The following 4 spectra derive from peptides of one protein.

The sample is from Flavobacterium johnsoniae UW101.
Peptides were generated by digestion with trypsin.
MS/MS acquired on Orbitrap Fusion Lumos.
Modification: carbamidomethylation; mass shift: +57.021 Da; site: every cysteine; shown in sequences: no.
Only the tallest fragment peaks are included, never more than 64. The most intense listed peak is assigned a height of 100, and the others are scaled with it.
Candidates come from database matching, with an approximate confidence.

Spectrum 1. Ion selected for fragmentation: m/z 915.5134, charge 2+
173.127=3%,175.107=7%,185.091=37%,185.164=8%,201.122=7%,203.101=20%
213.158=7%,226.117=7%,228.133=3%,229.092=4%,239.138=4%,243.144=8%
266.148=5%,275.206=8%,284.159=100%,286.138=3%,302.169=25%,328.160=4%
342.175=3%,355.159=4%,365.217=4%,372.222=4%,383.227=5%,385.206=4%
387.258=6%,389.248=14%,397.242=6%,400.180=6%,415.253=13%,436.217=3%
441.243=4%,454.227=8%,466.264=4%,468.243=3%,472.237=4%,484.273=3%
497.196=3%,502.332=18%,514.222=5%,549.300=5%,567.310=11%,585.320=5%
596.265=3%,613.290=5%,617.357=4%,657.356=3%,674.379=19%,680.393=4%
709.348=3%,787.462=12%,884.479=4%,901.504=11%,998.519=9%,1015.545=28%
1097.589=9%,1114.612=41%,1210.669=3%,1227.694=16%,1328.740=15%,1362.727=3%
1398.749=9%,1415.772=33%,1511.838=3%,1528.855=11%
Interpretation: TTVISTIVNNLGDINKK
Posterior probability: 99%
Peaks accounted for: 173.127: int(TV-CO); 175.107: a2+; 185.091: b2-H2O+; 185.164: int(VI-CO); 201.122: int(TV); 203.101: b2+; 213.158: int(VI); 228.133: int(NL); 229.092: int(NN); 243.144: int(NK); 275.206: y2+; 284.159: b3-H2O+; 286.138: int(LGD); 302.169: b3+; 328.160: int(VNN); 342.175: int(NNL); 372.222: y3-NH3+; 387.258: a4+; 389.248: y3+; 397.242: b4-H2O+; 400.180: int(NLGD); 415.253: b4+; 441.243: int(IVNN); 484.273: b5-H2O+; 502.332: y4+; 549.300: y10-NH3++; 585.320: b6-H2O+; 617.357: y5+; 657.356: y6-NH3+; 674.379: y6+; 787.462: y7+; 884.479: y8-NH3+; 901.504: y8+; 998.519: y9-NH3+; 1015.545: y9+; 1097.589: y10-NH3+; 1114.612: y10+; 1210.669: y11-NH3+; 1227.694: y11+; 1328.740: y12+; 1398.749: y13-NH3+; 1415.772: y13+; 1511.838: y14-NH3+; 1528.855: y14+

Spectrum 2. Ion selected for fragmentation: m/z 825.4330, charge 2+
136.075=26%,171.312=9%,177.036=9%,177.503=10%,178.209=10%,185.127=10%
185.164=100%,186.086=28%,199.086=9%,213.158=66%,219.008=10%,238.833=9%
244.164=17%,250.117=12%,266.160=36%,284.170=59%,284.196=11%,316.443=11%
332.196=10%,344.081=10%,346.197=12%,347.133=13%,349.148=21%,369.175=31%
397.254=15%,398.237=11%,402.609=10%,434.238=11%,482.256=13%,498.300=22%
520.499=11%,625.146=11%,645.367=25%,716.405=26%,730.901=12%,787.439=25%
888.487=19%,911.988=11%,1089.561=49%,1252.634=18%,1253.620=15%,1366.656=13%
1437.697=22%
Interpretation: VIANYSNTAAFTIHK
Posterior probability: 99%
Peaks accounted for: 136.075: Imm-Y; 185.127: int(IA); 185.164: a2+; 186.086: int(AN); 213.158: b2+; 266.160: y2-H2O+; 284.170: y2+; 284.196: b3+; 349.148: int(ANY); 397.254: y3+; 398.237: b4+; 498.300: y4+; 645.367: y5+; 716.405: y6+; 787.439: y7+; 888.487: y8+; 1089.561: y10+; 1252.634: y11+; 1253.620: b12+; 1366.656: y12+; 1437.697: y13+

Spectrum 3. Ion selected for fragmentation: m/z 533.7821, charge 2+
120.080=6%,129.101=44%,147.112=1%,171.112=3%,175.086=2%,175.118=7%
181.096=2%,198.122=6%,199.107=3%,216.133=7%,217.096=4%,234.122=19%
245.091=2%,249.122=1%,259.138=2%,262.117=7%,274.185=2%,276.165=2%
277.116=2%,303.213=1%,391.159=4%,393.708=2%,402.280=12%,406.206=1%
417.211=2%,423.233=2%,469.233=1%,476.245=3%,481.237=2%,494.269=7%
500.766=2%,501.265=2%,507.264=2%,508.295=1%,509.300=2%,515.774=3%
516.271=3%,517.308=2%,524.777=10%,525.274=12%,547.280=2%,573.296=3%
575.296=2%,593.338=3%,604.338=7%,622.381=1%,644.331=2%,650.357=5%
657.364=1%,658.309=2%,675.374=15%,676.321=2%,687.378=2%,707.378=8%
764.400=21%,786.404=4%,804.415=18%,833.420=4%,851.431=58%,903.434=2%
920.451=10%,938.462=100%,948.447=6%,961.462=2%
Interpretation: KSSGGGVAFTR
Posterior probability: 99%
Peaks accounted for: 120.080: Imm-F; 171.112: int(VA); 175.118: y1+; 198.122: b2-H2O+; 199.107: b2-NH3+; 216.133: b2+; 249.122: int(FT); 259.138: y2-NH3+; 276.165: y2+; 406.206: y3-NH3+; 417.211: b5+; 423.233: y3+; 494.269: y4+; 524.777: precursor-H2O++; 525.274: precursor-NH3++; 573.296: b7+; 593.338: y5+; 644.331: b8+; 650.357: y6+; 707.378: y7+; 764.400: y8+; 833.420: y9-H2O+; 851.431: y9+; 920.451: y10-H2O+; 938.462: y10+
Another precursor seems to contribute: NFEASDVRK (2+), giving 147.112: y1+; 262.117: b2+; 303.213: y2+; 391.159: b3+; 402.280: y3+; 517.308: y4+; 604.338: y5+; 675.374: y6+; 804.415: y7+

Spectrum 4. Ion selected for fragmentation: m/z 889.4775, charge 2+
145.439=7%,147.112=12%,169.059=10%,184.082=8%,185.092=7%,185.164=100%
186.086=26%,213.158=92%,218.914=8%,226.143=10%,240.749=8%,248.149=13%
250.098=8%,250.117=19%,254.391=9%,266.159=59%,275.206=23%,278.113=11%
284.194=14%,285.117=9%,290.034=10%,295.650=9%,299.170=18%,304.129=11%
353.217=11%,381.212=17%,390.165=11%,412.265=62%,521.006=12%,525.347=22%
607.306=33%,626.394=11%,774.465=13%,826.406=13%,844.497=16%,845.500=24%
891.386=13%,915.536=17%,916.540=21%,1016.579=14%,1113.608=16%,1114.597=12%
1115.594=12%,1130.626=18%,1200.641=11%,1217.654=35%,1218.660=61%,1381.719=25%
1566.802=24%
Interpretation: VIANYSNTAAFTIHKK
Posterior probability: 99%
Peaks accounted for: 147.112: y1+; 185.164: a2+; 186.086: int(AN); 213.158: b2+; 250.117: int(NY-CO); 266.159: int(HK); 275.206: y2+; 278.113: int(NY); 284.194: b3+; 299.170: int(IAN); 381.212: b4-NH3+; 412.265: y3+; 525.347: y4+; 626.394: y5+; 844.497: y7+; 915.536: y8+; 1016.579: y9+; 1113.608: y10-NH3+; 1130.626: y10+; 1217.654: y11+

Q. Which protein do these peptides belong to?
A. ATP-dependent exoDNAse (Exonuclease V) alpha subunit-helicase superfamily I member-like protein (Fjoh_4515, A5FBA5).

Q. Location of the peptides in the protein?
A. TTVISTIVNNLGDINKK (53-69), VIANYSNTAAFTIHK (82-96), VIANYSNTAAFTIHKK (82-97), KSSGGGVAFTR (103-113).

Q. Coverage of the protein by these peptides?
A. 44 of the 469 residues, or 9%.